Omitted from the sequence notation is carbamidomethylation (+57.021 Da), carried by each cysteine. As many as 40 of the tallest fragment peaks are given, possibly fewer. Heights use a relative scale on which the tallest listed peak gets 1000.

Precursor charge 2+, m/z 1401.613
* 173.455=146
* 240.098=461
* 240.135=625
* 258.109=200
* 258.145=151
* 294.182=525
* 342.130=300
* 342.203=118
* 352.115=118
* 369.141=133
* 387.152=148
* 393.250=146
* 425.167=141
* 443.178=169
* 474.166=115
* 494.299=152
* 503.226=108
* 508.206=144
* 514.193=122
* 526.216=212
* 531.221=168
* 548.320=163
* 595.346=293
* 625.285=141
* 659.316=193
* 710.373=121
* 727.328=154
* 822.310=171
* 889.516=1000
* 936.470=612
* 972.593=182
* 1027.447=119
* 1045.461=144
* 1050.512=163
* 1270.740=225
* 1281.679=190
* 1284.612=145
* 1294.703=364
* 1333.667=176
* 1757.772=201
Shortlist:
  EQEKPDGNFPTCDYANPEDTTVFK | 0.99
Modified residues: only the fixed ones
Molecular formula: C121H176N30O45S
Calculated monoisotopic mass: 2801.2127 Da
Intensity explained: 57%
Bond coverage: 12 of 23
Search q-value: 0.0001
Species: Fusobacterium nucleatum
Interpreted peaks: y2 294.182, y3 393.250, y4 494.299, y5 595.346, y6 710.373, y8 936.470, y9 1050.512, y11 1284.612, y15 1757.772, b2 258.109, b3 387.152, b6 727.328, b9 1045.461, b2-H2O 240.098, b3-H2O 369.141, b9-H2O 1027.447, int. EK-H2O 240.135, int. EK 258.145, int. PED 342.130, int. PEDT 443.178, int. PTCD 474.166, int. PDGNF 531.221

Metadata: The sample was sourced from Fusobacterium nucleatum subsp. nucleatum ATCC 23726. The peptides come from proteins digested with trypsin. Note that the data were acquired on Orbitrap Fusion with HCD fragmentation.